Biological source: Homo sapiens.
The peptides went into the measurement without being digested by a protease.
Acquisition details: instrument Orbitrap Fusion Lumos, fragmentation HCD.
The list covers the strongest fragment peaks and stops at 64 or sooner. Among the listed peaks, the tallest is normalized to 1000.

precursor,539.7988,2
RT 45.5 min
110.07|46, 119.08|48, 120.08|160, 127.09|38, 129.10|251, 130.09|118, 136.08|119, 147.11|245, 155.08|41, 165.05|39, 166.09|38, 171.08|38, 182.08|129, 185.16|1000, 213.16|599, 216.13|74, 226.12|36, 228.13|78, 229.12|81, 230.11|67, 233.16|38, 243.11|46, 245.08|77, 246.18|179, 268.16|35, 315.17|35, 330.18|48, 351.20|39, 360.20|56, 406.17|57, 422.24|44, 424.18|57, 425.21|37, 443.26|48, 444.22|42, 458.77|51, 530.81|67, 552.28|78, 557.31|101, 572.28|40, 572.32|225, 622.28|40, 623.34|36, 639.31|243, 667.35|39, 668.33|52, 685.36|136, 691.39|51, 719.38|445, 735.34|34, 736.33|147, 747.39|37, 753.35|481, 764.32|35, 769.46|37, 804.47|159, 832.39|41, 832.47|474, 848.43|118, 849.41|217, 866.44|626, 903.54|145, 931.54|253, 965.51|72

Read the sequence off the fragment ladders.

The neutral mass calculated from the precursor m/z 539.7988 and charge 2+ is 1077.583 Da.

Here is the y series, read from the C-terminus and starting from water plus a proton (19.018):
y1 182.08: +163.06 = Y
y3 424.18: +242.10 = possibly N + Q
y4 552.28: +128.10 = K
y5 639.31: +87.03 = S
y6 753.35: +114.04 = N
y7 866.44: +113.09 = L/I
y8 965.51: +99.07 = V
Last y ion to MH+: 113.08 = L/I

b ladder, read from the N-terminal end, beginning with a proton (1.007):
b2 213.16: +212.15 = possibly L/I + V
b(n) 769.46: +556.30 = an unresolved gap
Beyond the last b ion, up to the whole peptide (MH+, less water): 291.12 = possibly Q + Y

Between the cleavages of b 769.46 and y 424.18, by the precursor mass: 114.04 = N
Between the cleavages of b 769.46 and y 182.08, by the precursor mass: 128.06 = Q

The matching sequence is LVINSKNQY, which has a calculated mass of 1077.582 Da. These steps cannot tell L from I.

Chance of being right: 99%
Fragment annotation:
ion	m/z
a2	185.16
y7	866.44
b2	213.16
y6	753.35
y5	639.31
y7-NH3	849.41
y6-NH3	736.33
y1	182.08
Y immonium	136.08
y7-H2O	848.43
y4	552.28
internal IN	228.13
internal SK	216.13
y8	965.51
y3-H2O	406.17
y3	424.18
internal INSK	443.26
internal NSK	330.18
internal NQ	243.11
internal NSKN	444.22
y5-NH3	622.28
y7-NH3++	425.21
b7	769.46
internal INS	315.17
y6-H2O	735.34